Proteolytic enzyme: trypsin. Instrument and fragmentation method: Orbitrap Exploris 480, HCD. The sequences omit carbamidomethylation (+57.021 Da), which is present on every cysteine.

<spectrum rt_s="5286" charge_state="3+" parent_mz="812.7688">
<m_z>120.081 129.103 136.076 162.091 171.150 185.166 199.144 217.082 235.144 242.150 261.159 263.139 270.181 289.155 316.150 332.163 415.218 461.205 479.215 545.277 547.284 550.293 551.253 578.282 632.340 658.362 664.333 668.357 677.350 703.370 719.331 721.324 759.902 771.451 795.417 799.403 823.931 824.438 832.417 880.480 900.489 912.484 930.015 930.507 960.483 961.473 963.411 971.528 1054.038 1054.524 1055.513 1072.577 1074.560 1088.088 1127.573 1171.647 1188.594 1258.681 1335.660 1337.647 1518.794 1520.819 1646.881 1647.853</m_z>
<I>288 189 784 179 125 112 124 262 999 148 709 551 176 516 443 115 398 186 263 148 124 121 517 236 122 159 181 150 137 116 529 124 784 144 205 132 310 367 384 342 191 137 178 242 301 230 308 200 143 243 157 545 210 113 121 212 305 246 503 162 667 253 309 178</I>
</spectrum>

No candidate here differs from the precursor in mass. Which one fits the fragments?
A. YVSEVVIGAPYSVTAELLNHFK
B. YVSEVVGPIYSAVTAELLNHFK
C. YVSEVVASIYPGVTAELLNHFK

YVSEVVIGAPYSVTAELLNHFK, option A. Match counts for b and y ions: 18 for A, 13 for B and 13 for C.

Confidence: almost certain
Annotated peaks:
235.14 a2
136.08 immonium Y
759.90 y13 2+
1518.79 y13
263.14 b2
1072.58 y9
316.15 int(VSE)
415.22 int(VSEV)
824.44 y15 2+ isotope
880.48 y16 2+
823.93 y15 2+
120.08 immonium F
479.22 b4
217.08 int(SE)
1258.68 y11
578.28 b5
1171.65 y10
795.42 y14 2+
971.53 y8
900.49 y7
129.10 y1-H2O
461.21 b4-H2O
930.02 y17 2+
270.18 int(VIG)
658.36 y5
242.15 int(IGA)
545.28 y4
771.45 y6
677.35 b6
171.15 int(VV-CO)
199.14 int(VV)
332.16 b3-H2O